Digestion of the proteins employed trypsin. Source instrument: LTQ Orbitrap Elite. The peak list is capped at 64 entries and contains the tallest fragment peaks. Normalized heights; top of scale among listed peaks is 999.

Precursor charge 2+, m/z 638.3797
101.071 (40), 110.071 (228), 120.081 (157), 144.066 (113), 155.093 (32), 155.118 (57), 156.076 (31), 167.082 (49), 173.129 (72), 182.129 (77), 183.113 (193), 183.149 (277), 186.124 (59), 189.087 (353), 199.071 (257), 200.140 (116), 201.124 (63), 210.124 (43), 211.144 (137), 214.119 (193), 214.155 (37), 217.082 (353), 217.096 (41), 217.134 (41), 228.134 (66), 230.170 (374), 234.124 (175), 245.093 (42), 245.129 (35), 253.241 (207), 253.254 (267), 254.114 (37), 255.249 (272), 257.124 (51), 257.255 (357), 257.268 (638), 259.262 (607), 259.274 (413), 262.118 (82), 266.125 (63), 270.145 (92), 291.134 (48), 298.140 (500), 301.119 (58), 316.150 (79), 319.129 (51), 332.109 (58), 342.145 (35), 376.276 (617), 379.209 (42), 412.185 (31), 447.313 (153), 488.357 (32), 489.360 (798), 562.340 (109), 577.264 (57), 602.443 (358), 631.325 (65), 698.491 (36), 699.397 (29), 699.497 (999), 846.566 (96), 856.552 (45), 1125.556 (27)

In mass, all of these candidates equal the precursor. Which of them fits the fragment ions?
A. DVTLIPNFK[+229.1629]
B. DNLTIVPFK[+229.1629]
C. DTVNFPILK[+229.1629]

The answer is DTVNFPILK[+229.1629], option C. b and y ions matched to peaks: 2 for A, 1 for B and 8 for C.

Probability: 99%
Peaks accounted for: 376.276 is y1+ | 489.360 is y2+ | 602.443 is y3+ | 699.497 is y4+ | 846.566 is y5+ | 217.082 is b2+ | 316.150 is b3+ | 577.264 is b5+ | 199.071 is b2-H2O+ | 298.140 is b3-H2O+ | 412.185 is b4-H2O+ | 189.087 is a2+ | 173.129 is int(TV-CO) | 183.113 is int(TV-H2O) | 183.149 is int(PI-CO) | 186.124 is int(VN-CO) | 201.124 is int(TV) | 211.144 is int(PI) | 214.119 is int(VN) | 217.134 is int(FP-CO) | 234.124 is int(NF-CO) | 245.129 is int(FP) | 262.118 is int(NF) | 120.081 is F immonium | 230.170 is cleaved tag